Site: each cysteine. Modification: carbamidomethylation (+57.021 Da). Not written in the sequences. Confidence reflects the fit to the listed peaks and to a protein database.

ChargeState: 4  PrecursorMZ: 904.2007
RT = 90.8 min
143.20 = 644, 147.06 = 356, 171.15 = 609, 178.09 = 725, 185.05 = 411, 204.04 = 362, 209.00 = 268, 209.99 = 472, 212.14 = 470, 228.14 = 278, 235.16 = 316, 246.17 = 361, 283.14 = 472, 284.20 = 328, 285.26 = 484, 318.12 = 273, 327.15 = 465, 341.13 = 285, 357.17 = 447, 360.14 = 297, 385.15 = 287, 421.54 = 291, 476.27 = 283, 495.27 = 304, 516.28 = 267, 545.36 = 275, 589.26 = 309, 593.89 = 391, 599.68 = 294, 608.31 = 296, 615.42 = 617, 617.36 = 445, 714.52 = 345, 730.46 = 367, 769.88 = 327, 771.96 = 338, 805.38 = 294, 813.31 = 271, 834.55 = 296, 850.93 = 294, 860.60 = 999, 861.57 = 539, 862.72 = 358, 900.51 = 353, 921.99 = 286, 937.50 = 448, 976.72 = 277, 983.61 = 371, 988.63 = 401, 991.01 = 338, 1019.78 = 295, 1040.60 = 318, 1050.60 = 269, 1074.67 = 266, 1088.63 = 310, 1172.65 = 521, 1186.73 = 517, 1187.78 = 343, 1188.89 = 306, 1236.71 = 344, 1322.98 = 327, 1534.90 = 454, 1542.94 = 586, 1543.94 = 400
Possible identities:
* GLLGQFFHPFDFQVSDVHPGSDPTKPDATMVVK (prob. 0.90)
Molecular formula: C166H245N41O48S | Calculated monoisotopic mass: 3612.7711 Da | Precursor mass error: +0.7 ppm | Intensity explained: 37% | Cleavage: one end was not made by the enzyme | Stretches of unproven order: G1-L2, L3-G4, Q5-H8, P9-Q13, S15-H18, P19-D22, P26-T29, M30-V31
Annotated peaks: a2 (143.20) | y1 (147.06) | b2 (171.15) | y2-H2O (228.14) | y2 (246.17) | b4 (341.13) | y4 (476.27) | y10++ (545.36) | y17+++ or y11++ (593.89) | b21+++ or y15++ (771.96) | y8 (860.60) | y8 iso1 (861.57) | b8 (900.51) | y9 (988.63) | y19++ (991.01) | y20++ (1040.60) | y11 (1186.73) | y11 iso1 (1187.78) | b13 (1534.90) | y15 (1542.94) | y15 iso1 (1543.94)

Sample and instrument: The digesting enzyme was trypsin. Frag. method: HCD. Low-resolution MS/MS; allow 0.5 m/z on fragment masses.